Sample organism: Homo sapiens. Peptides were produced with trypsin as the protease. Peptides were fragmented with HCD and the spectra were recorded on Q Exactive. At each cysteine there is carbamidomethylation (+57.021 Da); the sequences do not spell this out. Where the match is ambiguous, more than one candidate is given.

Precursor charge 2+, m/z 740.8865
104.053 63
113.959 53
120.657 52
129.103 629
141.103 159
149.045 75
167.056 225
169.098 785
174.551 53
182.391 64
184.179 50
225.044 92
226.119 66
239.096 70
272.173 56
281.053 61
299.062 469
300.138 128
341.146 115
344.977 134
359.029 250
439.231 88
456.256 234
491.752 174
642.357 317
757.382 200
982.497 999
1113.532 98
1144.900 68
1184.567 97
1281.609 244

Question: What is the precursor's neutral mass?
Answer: 1479.758 Da, which is the difference m/z − 1.00728 multiplied by 2.

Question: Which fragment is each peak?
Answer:
imm. M	104.053
int PA-CO	141.103
int PA	169.098
int PQ	226.119
y2	272.173
int PAM	300.138
int PQD	341.146
y4-NH3	439.231
y4	456.256
y9^2+	491.752
y6	642.357
y7	757.382
y9	982.497
y10	1113.532
y11	1184.567
y12	1281.609

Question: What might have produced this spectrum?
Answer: {"AKPAMPQDSVPSPR": "high, 99%"}